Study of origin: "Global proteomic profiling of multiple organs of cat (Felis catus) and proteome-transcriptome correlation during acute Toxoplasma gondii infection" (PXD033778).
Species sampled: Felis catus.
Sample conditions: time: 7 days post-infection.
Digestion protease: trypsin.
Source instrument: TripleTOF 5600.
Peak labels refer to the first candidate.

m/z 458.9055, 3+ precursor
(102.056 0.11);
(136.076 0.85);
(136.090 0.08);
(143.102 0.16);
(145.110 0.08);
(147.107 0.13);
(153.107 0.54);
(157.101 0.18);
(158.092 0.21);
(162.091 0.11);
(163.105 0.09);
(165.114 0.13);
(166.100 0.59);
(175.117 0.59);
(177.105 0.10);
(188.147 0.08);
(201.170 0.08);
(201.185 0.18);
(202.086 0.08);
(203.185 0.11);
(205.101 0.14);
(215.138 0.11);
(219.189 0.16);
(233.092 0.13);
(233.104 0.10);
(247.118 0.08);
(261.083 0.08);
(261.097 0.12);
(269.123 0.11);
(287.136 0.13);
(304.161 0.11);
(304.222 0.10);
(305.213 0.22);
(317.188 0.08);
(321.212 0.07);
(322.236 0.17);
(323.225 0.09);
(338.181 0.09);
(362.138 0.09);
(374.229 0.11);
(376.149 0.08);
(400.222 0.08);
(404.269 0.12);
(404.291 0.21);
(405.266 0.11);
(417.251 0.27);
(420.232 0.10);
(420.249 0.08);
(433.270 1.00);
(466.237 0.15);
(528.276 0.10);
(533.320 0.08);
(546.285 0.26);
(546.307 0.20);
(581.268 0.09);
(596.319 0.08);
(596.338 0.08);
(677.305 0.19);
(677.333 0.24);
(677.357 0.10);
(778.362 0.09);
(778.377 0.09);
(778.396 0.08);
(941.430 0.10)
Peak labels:
immonium E: 102.06
immonium Y: 136.08
y1-NH3: 158.09
y1: 175.12
y2-NH3: 287.14
y2: 304.16
cleaved tag: 305.21
int TME: 362.14
y3-NH3: 400.22
y3: 417.25
b1: 433.27
y4-H2O: 528.28
y4: 546.29
b2: 596.34
y5: 677.33
y6: 778.38
y7: 941.43
Candidate: [iTRAQ8plex]-QYTMELER via the M+1 peak
Assignment confidence: 0.90
Other contenders: [iTRAQ8plex]-VEGGFDQYR, 0.05
The fragments do not clearly separate these candidates.
Calculated mass: 1372.6964 Da
Neutral mass: 1373.695 Da (M+1 peak)
Residues whose order the peaks leave open: none